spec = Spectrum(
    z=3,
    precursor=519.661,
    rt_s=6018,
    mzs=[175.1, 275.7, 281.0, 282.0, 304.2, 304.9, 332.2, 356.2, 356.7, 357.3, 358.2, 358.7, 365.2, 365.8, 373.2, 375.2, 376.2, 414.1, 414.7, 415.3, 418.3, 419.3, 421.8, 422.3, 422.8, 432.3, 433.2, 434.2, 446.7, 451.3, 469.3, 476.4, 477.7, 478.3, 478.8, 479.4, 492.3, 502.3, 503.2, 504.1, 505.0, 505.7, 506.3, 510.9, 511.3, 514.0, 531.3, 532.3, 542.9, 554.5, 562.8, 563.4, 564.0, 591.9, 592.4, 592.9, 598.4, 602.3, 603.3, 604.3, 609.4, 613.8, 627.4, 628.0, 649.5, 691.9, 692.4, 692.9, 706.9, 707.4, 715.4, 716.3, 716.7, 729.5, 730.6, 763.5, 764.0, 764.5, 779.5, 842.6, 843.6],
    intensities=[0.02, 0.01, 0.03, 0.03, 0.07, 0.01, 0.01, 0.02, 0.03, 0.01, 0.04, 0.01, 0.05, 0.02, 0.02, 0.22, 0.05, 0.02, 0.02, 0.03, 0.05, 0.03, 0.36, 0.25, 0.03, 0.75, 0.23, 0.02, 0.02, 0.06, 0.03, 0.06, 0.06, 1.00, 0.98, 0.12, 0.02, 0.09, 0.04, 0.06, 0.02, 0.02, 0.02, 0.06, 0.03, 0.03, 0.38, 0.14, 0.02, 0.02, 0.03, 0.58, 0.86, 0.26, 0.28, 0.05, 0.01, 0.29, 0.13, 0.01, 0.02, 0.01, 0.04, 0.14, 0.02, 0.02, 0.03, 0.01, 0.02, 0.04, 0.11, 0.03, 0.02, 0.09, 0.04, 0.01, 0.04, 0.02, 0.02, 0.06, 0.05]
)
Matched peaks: y2 +ER (304.2) | y3 +A (375.2) | y4 +G (432.3) | y5 +V (531.3) | y6 +A (602.3) | y7 +L (715.4) | b1 +(+304.21)-L (418.3) | b4 +PTL (729.5) | b5 +L (842.6) | b5^2 (421.8) | b6^2 +L (478.3) | b8^2 +AV (563.4) | b9^2 +G (591.9) | b10^2 +A (627.4) | y3+i (376.2) | y4+i (433.2) | y5+i (532.3) | y6+i (603.3) | y7+i (716.3) | b4+i (730.6)
Peptide matches:
* (+304.21)-LPTLLLAVGAER - 99%
Formula: C65[13C]7H126N16[15N]2O19 | Theoretical neutral mass: 1555.9622 Da | Backbone bonds with an ion: 8 of 11 | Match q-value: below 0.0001 | From protein: Lysine--tRNA ligase (lysS, A0A291QD73) | Order not fixed by the main ion series: P2-L4, E11-R12

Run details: The analysed material came from Streptomyces formicae. The sample: material: whole-cell biomass; medium: SFM agar; time: 5 days growth. Protein digestion was performed with trypsin. Measured on Orbitrap Eclipse (CID). The fragment scans are low resolution (about ±0.5 m/z).